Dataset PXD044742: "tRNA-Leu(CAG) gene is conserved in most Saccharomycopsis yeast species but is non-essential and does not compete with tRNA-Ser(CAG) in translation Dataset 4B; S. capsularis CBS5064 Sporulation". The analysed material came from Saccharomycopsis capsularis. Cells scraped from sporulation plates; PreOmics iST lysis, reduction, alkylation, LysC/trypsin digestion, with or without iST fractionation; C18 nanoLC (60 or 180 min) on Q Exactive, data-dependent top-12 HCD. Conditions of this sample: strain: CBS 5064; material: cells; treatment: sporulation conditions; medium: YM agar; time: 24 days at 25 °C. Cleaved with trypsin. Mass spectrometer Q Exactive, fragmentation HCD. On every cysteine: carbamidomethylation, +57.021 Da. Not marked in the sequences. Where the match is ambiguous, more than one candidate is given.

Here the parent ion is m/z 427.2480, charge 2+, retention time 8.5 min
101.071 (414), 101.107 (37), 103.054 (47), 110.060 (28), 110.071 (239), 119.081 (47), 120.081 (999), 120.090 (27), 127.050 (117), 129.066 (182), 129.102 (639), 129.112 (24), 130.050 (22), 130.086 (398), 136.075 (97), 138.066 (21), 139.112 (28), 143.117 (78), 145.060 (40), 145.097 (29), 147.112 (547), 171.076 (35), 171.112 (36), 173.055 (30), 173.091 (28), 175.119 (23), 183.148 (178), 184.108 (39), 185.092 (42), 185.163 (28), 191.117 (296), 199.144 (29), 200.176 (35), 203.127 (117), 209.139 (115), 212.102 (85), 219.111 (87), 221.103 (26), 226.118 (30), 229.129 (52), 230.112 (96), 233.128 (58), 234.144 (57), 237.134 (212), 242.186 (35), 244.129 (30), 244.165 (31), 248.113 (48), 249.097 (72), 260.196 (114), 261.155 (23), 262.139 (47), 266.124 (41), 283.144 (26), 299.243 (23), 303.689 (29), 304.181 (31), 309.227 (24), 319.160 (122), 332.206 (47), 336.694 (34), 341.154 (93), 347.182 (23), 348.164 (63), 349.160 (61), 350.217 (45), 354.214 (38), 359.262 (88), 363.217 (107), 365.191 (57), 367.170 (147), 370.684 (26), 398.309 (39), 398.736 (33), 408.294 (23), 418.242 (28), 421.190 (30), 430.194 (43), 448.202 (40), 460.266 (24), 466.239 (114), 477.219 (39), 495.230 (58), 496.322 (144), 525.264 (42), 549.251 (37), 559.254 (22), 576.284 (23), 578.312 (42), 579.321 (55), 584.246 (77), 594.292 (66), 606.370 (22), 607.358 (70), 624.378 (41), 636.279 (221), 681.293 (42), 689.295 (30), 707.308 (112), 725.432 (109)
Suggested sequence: GATQHVLK (near certain)
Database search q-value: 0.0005; Protein match: T-complex protein 1 subunit zeta (DASC09_010120, A0AAV5QG01); Protein positions: 384-391
Assigned peaks: 129.102 (y1-H2O+); 147.112 (y1+); 101.071 (a2+); 130.086 (y1-NH3+); 110.071 (H immonium); 129.066 (b2+); 367.170 (TQH internal); 496.322 (y4+); 260.196 (y2+); 466.239 (TQHV internal); 725.432 (y6+); 363.217 (y6++); 230.112 (b3+); 359.262 (y3+); 212.102 (b3-H2O+); 607.358 (y5-NH3+); 594.292 (b6+); 349.160 (TQH-H2O internal); 495.230 (b5+); 365.191 (QHV internal); 350.217 (HVL internal); 624.378 (y5+); 477.219 (b5-H2O+); 354.214 (y6-H2O++); 101.107 (K immonium); 242.186 (y2-H2O+); 398.736 (y7++); 304.181 (y5-NH3++); 418.242 (precursor-H2O++); 576.284 (b6-H2O+)